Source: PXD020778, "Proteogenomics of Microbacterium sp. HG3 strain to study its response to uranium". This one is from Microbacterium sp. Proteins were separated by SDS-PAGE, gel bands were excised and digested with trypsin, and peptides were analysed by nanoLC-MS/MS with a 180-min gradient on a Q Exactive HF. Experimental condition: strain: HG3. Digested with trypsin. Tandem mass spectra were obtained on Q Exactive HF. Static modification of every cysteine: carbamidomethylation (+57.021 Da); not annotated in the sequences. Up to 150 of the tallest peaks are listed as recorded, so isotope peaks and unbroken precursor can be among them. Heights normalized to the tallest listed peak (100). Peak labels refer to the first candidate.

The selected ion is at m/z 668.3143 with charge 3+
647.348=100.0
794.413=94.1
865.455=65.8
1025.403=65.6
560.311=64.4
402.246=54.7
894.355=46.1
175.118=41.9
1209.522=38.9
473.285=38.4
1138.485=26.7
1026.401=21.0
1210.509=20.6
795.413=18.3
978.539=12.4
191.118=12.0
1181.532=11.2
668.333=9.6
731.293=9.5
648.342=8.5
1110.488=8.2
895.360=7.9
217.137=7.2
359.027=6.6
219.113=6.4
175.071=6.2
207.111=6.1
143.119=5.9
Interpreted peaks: 175.071 is a2, 175.118 is y1, 191.118 is int AF-28, 219.113 is int AF, 402.246 is y4, 473.285 is y5, 560.311 is y6, 647.348 is y7, 731.293 is b6, 794.413 is y8, 795.413 is y8 M+1, 865.455 is y9, 894.355 is b7, 895.360 is b7 M+1, 978.539 is y10, 1025.403 is b8, 1026.401 is b8 M+1, 1110.488 is a9, 1138.485 is b9, 1181.532 is a10, 1209.522 is b10
Match: DSEDRQYMLAFSSAGAVR
How sure: 99%
Modifications: none
Elemental formula: C84H131N25O30S
Calculated mass: 2001.9214 Da
Error: -0.2 ppm
Explained intensity: 92%
Cleavages seen: 10 of 17
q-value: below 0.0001
Order not shown by the fragments: D1-Q6, G15-V17